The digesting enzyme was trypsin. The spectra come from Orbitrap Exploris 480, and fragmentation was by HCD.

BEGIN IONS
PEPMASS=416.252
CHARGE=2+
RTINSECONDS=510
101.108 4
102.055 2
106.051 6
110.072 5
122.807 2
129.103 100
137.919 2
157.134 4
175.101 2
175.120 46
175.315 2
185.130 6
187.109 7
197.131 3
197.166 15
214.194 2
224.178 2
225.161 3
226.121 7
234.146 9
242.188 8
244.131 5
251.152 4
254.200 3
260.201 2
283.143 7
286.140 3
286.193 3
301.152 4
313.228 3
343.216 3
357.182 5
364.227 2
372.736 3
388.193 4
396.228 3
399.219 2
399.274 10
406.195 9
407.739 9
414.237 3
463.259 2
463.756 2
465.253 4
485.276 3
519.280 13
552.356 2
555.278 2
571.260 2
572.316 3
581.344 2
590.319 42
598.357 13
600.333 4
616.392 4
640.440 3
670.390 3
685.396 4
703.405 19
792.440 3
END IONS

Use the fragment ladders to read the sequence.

At charge 2+, a precursor m/z of 416.252 gives a neutral mass of 830.489 Da.

The y series goes from the C-terminus, and its starting value is water plus a proton (19.018):
y2 234.146: +215.128 = a gap consistent with K + S
y? 590.319: +356.173 = residues left unassigned
y? 703.405: +113.086 = L/I
How far from the last y ion to MH+? 128.09 = K

Stepping through the b ions from the N-terminus, beginning from a proton (1.007):
b2 242.188: +241.181 = a gap consistent with K + L/I
b4 414.237: +172.049 = a gap consistent with D + G
b5 485.276: +71.039 = A
b6 598.357: +113.081 = L/I
b7 685.396: +87.039 = S
MH+ minus water minus the last b ion: 128.09 = K

From these steps alone: KL{172.049}ALSK. Mass does not tell L from I, so L stands for either.

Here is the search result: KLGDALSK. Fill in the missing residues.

The gap of 172.049 is GD, calculated 172.048.
Whole peptide: calculated 830.486 Da, measured 830.489.

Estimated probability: 0.99
Peak identities: 101.108 is a1; 129.103 is y1-H2O; 214.194 is a2; 224.178 is b2-H2O; 225.161 is b2-NH3; 234.146 is y2; 242.188 is b2; 286.140 is internal LGD; 357.182 is internal LGDA; 396.228 is b4-H2O; 407.739 is prec-NH3²⁺; 414.237 is b4; 485.276 is b5; 572.316 is y6-H2O; 590.319 is y6; 598.357 is b6; 685.396 is b7; 703.405 is y7